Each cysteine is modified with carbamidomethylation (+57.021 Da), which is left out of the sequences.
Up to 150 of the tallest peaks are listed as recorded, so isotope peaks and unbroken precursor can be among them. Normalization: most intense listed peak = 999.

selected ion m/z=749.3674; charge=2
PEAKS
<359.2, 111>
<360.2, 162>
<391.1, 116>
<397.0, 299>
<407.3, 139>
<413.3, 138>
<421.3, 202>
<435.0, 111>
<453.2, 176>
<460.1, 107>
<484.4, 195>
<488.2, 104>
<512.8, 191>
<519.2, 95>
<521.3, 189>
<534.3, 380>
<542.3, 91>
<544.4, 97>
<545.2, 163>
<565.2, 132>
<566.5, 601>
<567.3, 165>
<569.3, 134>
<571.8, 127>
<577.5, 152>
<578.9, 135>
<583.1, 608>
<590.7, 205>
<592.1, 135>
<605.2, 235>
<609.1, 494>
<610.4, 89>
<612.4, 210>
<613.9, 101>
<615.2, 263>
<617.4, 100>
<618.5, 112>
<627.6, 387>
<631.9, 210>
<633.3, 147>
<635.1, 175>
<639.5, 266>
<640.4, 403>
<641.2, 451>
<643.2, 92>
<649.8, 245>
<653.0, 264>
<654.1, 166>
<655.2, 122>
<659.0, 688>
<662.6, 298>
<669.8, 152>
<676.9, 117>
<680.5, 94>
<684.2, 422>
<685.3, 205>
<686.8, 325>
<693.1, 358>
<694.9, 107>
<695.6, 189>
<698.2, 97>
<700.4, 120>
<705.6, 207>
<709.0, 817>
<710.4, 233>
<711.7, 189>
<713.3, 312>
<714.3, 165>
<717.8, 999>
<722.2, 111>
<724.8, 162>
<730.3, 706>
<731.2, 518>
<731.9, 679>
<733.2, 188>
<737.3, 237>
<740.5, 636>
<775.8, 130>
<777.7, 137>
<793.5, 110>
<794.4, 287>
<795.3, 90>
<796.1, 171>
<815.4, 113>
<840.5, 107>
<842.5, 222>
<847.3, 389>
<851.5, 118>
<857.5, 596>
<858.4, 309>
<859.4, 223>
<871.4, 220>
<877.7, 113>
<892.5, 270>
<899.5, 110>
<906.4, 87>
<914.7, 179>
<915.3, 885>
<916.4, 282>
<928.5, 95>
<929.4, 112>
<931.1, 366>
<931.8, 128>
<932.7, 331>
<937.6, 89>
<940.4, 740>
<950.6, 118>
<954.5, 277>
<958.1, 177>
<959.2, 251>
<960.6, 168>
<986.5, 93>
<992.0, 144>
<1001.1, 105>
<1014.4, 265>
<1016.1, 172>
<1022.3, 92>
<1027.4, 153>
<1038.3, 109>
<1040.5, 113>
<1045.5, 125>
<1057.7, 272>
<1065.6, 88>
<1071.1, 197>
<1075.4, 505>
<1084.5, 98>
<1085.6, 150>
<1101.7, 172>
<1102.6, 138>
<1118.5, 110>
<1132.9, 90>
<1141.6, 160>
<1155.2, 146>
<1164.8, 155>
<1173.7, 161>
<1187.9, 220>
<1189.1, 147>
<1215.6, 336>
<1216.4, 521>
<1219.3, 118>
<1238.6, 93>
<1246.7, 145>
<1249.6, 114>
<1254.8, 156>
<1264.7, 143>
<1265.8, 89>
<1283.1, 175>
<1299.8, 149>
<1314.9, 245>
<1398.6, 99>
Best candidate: VGSVDM(+15.99)VEVIYDR
Reliability: strong
Chemical formula: C64H104N16O23S | Calculated mass: 1496.7181 Da | Error: +1.4 ppm | Matched intensity: 8% | Bonds covered: 7 of 12 | Order not shown by the fragments: G2-S3, V4-D5, E8-V9, Y11-R13
Annotated peaks:
y_3	453.2
y_4	566.5
b_6	605.2
precursor-H2O++	740.5
y_6	794.4
y_6 iso1	795.3
b_8-H2O	815.4
y_8	1040.5
b_10	1045.5
y_10	1254.8
y_12	1398.6

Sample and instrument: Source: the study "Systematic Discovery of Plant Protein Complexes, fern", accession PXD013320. Taxon: Ceratopteris richardii. Peptides were generated by digestion with trypsin. The instrument was Orbitrap Fusion. Low-resolution MS/MS; allow 0.5 m/z on fragment masses.